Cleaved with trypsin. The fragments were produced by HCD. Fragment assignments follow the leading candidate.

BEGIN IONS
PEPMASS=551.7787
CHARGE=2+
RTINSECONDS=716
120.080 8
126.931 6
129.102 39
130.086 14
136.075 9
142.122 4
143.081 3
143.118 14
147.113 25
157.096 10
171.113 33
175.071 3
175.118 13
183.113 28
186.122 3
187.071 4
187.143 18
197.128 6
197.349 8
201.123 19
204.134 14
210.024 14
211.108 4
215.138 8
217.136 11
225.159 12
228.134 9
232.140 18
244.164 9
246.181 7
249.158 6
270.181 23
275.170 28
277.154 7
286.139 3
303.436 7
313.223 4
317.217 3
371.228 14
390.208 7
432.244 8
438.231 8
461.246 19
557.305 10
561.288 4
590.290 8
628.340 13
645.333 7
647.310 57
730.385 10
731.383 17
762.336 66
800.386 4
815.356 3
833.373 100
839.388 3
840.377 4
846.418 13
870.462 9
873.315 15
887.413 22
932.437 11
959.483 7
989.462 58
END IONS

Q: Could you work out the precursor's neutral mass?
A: The m/z less the proton mass (1.00728), all multiplied by 2, is 1101.543 Da.

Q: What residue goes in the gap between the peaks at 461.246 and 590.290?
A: The observed gap, 129.044, agrees with the residue mass of glutamate (E), 129.043.

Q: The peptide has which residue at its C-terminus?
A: R = arginine.

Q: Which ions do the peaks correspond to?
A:
175.118 y1 +R
390.208 y3 +TN
461.246 y4 +A
590.290 y5 +E
647.310 y6 +G
762.336 y7 +D
833.373 y8 +A
932.437 y9 +V
989.462 y10 +G
171.113 b2 +IG
270.181 b3 +V
815.356 y8-H2O
438.231 b5-H2O
143.118 a2
129.102 GV-CO internal
157.096 GV internal
187.071 AD internal
228.134 GVA internal
286.139 VAD internal

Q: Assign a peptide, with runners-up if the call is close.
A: IGVADGEATNR
Posterior probability: 99%

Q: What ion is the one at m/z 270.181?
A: m/z 270.181 is assigned as b3, that is, the first 3 residues (IGV), charge 1+.